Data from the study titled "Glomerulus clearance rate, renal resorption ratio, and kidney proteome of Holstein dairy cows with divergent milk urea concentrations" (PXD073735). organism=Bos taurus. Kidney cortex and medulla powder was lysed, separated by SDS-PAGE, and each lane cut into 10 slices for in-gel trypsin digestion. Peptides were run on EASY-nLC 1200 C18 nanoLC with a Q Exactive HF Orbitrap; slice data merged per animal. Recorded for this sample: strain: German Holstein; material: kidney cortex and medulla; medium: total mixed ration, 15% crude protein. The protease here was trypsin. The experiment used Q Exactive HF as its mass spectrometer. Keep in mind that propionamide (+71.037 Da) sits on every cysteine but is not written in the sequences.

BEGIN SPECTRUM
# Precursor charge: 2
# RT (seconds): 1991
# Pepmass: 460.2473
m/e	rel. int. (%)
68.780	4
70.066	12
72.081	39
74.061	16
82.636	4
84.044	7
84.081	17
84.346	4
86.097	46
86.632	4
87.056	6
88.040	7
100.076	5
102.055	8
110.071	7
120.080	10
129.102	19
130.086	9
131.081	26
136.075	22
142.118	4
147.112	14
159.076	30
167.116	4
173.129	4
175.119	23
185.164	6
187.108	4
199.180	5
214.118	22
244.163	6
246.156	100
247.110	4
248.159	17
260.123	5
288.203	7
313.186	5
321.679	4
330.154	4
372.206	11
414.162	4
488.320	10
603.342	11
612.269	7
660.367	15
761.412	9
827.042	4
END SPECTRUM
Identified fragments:
m/z 175.12: y(1) +R
m/z 288.20: y(2) +L
m/z 488.32: y(4) +SI
m/z 603.34: y(5) +N[Deamidated]
m/z 660.37: y(6) +G
m/z 761.41: y(7) +T
m/z 159.08: b(2) +SA
m/z 260.12: b(3) +T
m/z 321.68: y(6)-H2O++
m/z 372.21: y(7)-H2O++
m/z 414.16: b(5)-H2O
m/z 131.08: a(2)
m/z 74.06: immonium T
m/z 86.10: immonium L/I
Proposed peptides:
#1 SATGN[Deamidated]SILR 99%
Elemental formula: C37H66N12O15; Precursor mass error: +3.2 ppm; Matched intensity: 36%; Bond coverage: 6 of 8; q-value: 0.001; Residues whose order the peaks leave open: S1-A2, S6-I7